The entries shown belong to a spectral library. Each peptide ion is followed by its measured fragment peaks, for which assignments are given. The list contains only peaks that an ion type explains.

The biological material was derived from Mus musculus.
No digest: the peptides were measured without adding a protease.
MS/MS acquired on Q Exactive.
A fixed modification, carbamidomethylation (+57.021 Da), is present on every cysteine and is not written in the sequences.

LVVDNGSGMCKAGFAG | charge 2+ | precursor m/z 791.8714
120.0807 (404) (imm(F)),
133.0426 (74) (imm(C(cam))),
147.0759 (186) (y2),
185.1640 (800) (a2),
213.1587 (999) (b2),
215.1022 (64) (VD internal),
276.1328 (83) (y3-H2O),
289.1318 (108) (CK internal),
312.2266 (91) (b3),
329.1437 (74) (VDN internal),
550.2981 (153) (y6),
710.3190 (295) (y7),
735.3336 (66) (y15^2),
898.3851 (211) (y9),
985.4099 (123) (y10),
1042.4290 (295) (y11),
1156.5029 (158) (y12),
1271.5111 (503) (y13),
1370.5767 (254) (y14)
Confidence: 0.99

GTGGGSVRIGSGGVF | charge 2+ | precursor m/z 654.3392
120.0810 (999) (imm(F)),
141.0658 (119) (b2-H2O),
159.0765 (278) (b2),
166.0862 (626) (y1),
198.0870 (132) (b3-H2O),
265.1542 (120) (y2),
645.3357 (133) (prec-H2O^2),
672.3407 (213) (b8),
785.4174 (141) (b9),
792.4329 (209) (y8),
891.5000 (203) (y9),
929.4658 (113) (b11),
978.5209 (116) (y10),
986.5038 (149) (b12),
1025.5220 (331) (b13-H2O),
1035.5526 (122) (y11),
1043.5232 (910) (b13),
1092.5587 (108) (y12),
1124.5795 (143) (b14-H2O),
1142.5891 (433) (b14),
1149.6014 (542) (y13)
Confidence: 0.99